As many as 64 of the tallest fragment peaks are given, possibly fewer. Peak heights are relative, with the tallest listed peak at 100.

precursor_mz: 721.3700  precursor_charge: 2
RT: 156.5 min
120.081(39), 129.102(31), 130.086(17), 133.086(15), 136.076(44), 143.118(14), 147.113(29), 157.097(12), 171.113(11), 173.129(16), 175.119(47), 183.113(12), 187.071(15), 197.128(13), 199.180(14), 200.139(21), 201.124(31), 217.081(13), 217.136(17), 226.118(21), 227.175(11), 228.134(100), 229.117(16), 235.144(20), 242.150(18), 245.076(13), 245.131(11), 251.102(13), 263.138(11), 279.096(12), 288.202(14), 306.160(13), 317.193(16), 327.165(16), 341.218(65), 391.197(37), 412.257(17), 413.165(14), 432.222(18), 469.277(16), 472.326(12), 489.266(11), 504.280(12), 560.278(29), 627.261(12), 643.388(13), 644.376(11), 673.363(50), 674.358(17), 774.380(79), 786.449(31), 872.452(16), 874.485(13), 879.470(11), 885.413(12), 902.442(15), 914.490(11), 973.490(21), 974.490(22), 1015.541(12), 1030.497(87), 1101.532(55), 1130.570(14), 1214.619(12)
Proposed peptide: (+43.01)-AILAGAQPIEEMR
Confidence: 99%
PTMs: carbamylation on the N-terminus | Molecular formula: C61H104N18O20S | Monoisotopic mass: 1440.7395 Da | Precursor error: -9.7 ppm | Cleavages seen: 8 of 12 | From protein: Cytoskeleton-associated protein 2 (CKAP2, Q8WWK9) | Residues the ladder does not order: A1-I2, P8-E11
Annotated peaks:
- 175.119: y1
- 200.139: a2
- 228.134: b2
- 242.150: int(LAG)
- 306.160: y2
- 341.218: b3
- 412.257: b4
- 469.277: b5
- 774.380: y6
- 885.413: y7-NH3
- 902.442: y7
- 1030.497: y9
- 1101.532: y10
- 1214.619: y11

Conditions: organism=Homo sapiens. Recorded for this sample: run type: fraction series; strain: HEK293; material: cells; dose: 250 µg peptide; fraction: 01. The peptides come from proteins digested with trypsin. Fragmentation was carried out by HCD.